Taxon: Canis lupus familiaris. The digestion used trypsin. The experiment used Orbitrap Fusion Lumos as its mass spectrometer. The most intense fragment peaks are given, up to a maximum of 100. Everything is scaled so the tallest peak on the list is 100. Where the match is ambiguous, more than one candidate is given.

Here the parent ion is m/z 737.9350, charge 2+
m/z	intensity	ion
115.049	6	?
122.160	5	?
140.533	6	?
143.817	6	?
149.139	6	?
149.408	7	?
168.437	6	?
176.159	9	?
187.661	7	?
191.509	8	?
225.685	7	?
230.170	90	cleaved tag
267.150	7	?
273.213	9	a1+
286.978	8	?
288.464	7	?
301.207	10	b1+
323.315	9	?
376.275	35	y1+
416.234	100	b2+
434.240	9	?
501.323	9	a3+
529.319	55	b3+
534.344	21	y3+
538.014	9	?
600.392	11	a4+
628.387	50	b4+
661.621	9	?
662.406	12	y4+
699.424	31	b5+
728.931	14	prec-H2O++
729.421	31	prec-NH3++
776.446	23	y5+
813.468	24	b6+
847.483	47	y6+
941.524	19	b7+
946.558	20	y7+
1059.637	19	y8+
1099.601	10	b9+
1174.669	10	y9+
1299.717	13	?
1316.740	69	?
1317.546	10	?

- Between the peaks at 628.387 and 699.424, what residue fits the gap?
  gap=71.037; residue=alanine (A); residue mass=71.037

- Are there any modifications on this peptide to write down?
  Yes, this peptide carries a TMT 6/10/11-plex tag on the N-terminus and a TMT 6/10/11-plex tag on K10.

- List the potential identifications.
  [TMT6plex]-ADLVANQGTK[TMT6plex]
Estimated probability: 99%
Next best: -

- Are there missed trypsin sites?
  Count: 0.

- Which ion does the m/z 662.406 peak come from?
  The peak at m/z 662.406 comes from y4+, that is, the last 4 residues (QGTK), charge 1+.